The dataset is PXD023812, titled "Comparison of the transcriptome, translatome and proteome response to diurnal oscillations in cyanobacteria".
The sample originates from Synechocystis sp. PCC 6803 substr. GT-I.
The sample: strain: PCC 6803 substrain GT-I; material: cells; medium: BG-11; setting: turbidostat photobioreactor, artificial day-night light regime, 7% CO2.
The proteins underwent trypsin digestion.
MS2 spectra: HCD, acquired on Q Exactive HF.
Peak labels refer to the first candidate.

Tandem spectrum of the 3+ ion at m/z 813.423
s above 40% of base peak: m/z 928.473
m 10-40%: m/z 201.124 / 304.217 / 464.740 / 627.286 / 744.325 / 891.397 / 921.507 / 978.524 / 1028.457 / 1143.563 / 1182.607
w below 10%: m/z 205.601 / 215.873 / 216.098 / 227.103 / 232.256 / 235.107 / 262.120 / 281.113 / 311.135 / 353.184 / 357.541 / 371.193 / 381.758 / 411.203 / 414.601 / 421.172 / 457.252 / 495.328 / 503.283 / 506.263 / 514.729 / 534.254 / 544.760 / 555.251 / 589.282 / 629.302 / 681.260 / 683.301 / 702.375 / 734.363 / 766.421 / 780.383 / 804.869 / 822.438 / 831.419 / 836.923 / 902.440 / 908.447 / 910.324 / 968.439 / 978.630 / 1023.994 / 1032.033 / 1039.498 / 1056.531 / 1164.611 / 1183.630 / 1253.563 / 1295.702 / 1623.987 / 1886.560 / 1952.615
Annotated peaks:
mz,ion
201.12,int. VT
216.10,int. SQ
227.10,int. PE
262.12,int. GFG
464.74,y8++
503.28,y4
683.30,int. PEQAEQ
702.38,y6
822.44,b8
831.42,y7
921.51,b9
928.47,y8
978.52,b10
1039.50,y9-NH3
1056.53,y9
1143.56,y10
1164.61,b12-H2O
1182.61,b12
1295.70,b13
Best candidate: [-17.0265]-QVTDKPIGVGFGISQPEQAEQVK (prob. 90%)
Chemical formula: C108H172N28O36
Calculated monoisotopic mass: 2437.2489 Da
Source protein: Tryptophan synthase alpha chain (trpA, P77960)
Protein positions: 201-223
Organism: Synechocystis sp.
Neutral mass: 2437.247 Da
Order taken from the database: Q1-G8, F11-G12, Q18-A19, E20-K23